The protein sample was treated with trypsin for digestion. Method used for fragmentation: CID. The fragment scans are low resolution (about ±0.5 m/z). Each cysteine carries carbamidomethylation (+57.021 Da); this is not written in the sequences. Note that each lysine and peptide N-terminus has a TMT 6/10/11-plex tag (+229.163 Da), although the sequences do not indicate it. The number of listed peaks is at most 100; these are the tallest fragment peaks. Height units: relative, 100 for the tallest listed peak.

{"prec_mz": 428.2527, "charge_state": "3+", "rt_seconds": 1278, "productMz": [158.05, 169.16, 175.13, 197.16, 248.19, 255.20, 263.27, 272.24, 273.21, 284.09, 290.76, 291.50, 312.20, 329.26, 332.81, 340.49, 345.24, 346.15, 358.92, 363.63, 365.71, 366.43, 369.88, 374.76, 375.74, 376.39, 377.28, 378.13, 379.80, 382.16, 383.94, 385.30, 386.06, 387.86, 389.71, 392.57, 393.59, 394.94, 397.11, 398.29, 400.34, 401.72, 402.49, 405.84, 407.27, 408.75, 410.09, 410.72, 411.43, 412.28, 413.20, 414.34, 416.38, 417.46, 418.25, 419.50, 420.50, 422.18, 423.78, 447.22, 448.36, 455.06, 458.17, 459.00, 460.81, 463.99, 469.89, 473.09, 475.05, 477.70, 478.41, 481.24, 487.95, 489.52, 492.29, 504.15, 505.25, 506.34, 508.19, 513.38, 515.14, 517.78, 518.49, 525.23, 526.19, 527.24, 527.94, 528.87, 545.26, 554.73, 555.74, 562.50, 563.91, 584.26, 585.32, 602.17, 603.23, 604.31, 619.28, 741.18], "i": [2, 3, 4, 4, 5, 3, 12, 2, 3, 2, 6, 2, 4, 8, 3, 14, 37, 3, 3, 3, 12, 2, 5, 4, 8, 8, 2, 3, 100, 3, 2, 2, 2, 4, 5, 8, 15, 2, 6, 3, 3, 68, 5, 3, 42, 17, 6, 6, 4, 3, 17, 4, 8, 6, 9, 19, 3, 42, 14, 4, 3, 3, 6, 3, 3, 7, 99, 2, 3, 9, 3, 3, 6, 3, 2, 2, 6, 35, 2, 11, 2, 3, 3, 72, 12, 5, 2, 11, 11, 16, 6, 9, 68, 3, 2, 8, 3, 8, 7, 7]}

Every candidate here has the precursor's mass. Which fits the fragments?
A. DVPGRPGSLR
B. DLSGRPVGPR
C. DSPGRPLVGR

B (DLSGRPVGPR). Tally of matched b and y ions: 9 for A, 16 for B and 8 for C.

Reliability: high
Assigned peaks: {"y1": 175.13, "y5++": 263.27, "b1": 345.24, "b5++": 379.80, "y8++": 413.20, "b6-H2O++": 419.50, "prec-H2O+++": 422.18, "b2": 458.17, "y9++": 469.89, "b7++": 477.70, "b8++": 506.34, "y5": 525.23, "y5 M+1": 526.19, "b3": 545.26, "b9++": 554.73}